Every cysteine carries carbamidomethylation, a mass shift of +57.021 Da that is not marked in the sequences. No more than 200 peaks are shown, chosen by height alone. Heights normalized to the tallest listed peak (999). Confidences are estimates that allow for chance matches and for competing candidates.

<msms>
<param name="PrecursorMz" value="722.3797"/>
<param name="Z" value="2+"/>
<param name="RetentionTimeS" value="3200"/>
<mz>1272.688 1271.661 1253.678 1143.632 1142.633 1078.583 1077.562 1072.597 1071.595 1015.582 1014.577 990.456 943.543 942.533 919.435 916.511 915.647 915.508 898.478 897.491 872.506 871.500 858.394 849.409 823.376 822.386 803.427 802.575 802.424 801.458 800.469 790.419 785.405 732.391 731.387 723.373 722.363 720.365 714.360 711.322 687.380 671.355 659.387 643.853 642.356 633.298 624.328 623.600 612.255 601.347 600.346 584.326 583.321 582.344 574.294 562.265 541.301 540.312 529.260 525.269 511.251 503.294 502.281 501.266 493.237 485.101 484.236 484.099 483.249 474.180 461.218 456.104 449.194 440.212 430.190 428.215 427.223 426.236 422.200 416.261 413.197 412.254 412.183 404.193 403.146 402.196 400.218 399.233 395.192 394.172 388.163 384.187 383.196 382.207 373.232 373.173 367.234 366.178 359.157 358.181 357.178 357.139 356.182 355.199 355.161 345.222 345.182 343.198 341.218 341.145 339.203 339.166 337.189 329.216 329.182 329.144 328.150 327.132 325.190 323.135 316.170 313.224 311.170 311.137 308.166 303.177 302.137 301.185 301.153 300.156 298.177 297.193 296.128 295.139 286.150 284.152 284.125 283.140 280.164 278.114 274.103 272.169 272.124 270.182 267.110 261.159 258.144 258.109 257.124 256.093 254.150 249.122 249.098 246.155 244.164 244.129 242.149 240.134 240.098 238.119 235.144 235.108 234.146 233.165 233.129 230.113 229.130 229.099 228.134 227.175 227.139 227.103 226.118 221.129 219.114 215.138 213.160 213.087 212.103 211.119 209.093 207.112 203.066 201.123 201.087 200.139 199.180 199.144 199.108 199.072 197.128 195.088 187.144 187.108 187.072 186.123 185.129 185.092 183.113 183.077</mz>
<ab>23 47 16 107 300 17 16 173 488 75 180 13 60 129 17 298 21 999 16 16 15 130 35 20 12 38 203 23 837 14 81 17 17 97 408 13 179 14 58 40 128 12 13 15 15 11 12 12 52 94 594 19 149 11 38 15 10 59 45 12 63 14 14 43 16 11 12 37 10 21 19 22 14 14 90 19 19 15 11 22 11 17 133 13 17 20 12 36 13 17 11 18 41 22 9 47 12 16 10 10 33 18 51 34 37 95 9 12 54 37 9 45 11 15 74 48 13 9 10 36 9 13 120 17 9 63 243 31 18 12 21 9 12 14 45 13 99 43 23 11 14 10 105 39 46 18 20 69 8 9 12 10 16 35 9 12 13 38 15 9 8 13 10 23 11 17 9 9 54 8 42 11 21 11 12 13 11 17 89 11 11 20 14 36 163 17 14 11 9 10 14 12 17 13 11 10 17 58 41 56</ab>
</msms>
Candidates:
- TAEAGVLAMPSIGAR - 90%
Molecular formula: C61H106N18O20S | Theoretical neutral mass: 1442.7551 Da | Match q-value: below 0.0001 | Source protein: Uncharacterized protein (LMXM_33_0560, E9B4M5) | Residues: 1591-1605 | Species: Leishmania mexicana | Order taken from the database: T1-E3, A14-R15
Labelled peaks: AE-H2O internal 183.077, SI-H2O internal 183.113, PS internal 185.092, LA internal 185.129, AE internal 201.087, SI internal 201.123, VL internal 213.160, AGV internal 228.134, MP internal 229.099, y2-NH3 229.130, EAG-H2O internal 240.098, SIG-H2O internal 240.134, IGA internal 242.149, y2 246.155, EAG internal 258.109, SIG internal 258.144, GVL internal 270.182, AEA internal 272.124, PSI-H2O internal 280.164, b3-H2O 284.125, y3-NH3 286.150, PSI internal 298.177, b3 302.137, y3 303.177, LAM internal 316.170, AEAG internal 329.144, SIGA internal 329.182, AGVL internal 341.218, b4-H2O 355.161, PSIG internal 355.199, EAGV internal 357.178, EAGV internal isotope 358.181, b4 373.173, y4-NH3 399.233, a5 402.196, b5-H2O 412.183, y4 416.261, PSIGA internal 426.236, b5 430.190, a6 501.266, y5 503.294, b6-H2O 511.251, b6 529.260, y6-NH3 583.321, y6-NH3 isotope 584.326, y6 600.346, y6 isotope 601.347, b7-H2O 624.328, y7-NH3 714.360, y7 731.387, y7 isotope 732.391, y8 802.424, y8 isotope 803.427, y9-H2O 897.491, y9-NH3 898.478, y9 915.508, y9 isotope 916.511, y10 1014.577, y10 isotope 1015.582, y11 1071.595, y11 isotope 1072.597, y12 1142.633, y12 isotope 1143.632

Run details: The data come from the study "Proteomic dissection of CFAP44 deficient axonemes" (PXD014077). The material is from Leishmania mexicana MHOM/GT/2001/U1103. Sample details: strain: MHOM/GT/2001/U1103 Cas9 T7; material: flagellar skeletons (axonemes) of promastigotes; genotype: parental (Cas9 T7); extract: detergent- and salt-insoluble flagellar skeleton fraction. Digest: trypsin. Fragmentation: HCD; instrument: Q Exactive.